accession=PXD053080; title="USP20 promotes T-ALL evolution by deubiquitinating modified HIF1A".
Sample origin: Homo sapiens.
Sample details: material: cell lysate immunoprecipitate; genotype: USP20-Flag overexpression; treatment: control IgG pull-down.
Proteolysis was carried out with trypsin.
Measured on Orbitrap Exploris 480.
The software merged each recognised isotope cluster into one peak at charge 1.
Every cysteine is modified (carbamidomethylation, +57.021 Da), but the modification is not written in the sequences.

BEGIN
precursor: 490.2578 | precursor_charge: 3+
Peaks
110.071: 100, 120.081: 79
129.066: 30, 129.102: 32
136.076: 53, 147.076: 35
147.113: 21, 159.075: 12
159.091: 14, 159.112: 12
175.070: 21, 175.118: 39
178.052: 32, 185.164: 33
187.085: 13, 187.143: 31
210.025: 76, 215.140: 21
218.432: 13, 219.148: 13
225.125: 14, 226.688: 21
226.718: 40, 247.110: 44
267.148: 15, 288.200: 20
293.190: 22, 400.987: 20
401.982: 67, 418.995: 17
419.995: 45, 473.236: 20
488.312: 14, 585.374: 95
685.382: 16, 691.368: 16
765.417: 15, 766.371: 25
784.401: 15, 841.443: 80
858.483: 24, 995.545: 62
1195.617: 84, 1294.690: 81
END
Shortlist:
  SSVAEHCLPSLLR 0.99
Calculated monoisotopic mass: 1467.7504 Da; Protein: Protein furry homolog-like (FRYL, O94915); Location: 64-76; Species: Homo sapiens; Measured neutral mass: 1467.752 Da; Peptide ends: one end was not made by the enzyme; Residues whose order the peaks leave open: A4-E5, C7-L8, S10-L11
Ion assignments: 110.071 imm H | 147.076 a2 | 175.070 b2 | 175.118 y1 | 288.200 y2 | 293.190 y5^2 | 488.312 y4 | 585.374 y5 | 691.368 y12^2 | 841.443 y7-NH3 | 858.483 y7 | 995.545 y8 | 1195.617 y10 | 1294.690 y11